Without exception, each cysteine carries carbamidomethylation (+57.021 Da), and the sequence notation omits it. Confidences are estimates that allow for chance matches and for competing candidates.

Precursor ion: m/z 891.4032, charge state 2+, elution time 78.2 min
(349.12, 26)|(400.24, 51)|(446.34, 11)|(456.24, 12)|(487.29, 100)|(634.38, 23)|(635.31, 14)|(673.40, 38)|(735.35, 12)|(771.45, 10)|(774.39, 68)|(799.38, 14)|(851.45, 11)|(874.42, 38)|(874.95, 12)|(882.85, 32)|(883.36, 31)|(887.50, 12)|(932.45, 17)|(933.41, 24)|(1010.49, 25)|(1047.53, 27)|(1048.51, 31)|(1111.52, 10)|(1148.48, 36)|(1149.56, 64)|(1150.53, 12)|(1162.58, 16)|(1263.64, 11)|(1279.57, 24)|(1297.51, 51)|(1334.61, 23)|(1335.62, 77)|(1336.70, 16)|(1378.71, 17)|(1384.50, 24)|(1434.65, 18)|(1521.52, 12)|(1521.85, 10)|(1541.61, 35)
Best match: GQYVWTDGNDEAALSR (90%)
Mods: none | Elemental formula: C76H112N22O28 | Calculated mass: 1780.8016 Da | Precursor error: -5.5 ppm | Explained intensity: 22% | Bond coverage: 6 of 15 | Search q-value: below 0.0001 | Residues the ladder does not order: G1-Y3, G8-A12, A13-R16
Assigned peaks: 446.34 is y_4; 932.45 is y_9; 1047.53 is y_10; 1148.48 is y_11; 1334.61 is y_12; 349.12 is b_3; 634.38 is b_5; 735.35 is b_6; 882.85 is p-H2O²⁺; 883.36 is p-NH3²⁺

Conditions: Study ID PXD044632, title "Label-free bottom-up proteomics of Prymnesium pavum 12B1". The sample was taken from Prymnesium parvum. Sample conditions: strain: 12B1; material: lyophilized cell pellet; extract: tryptic peptides (urea/SDS lysate). The proteins underwent trypsin digestion. Tandem mass spectra were obtained on Orbitrap Fusion by means of CID fragmentation. Fragment m/z values are accurate only to about 0.5.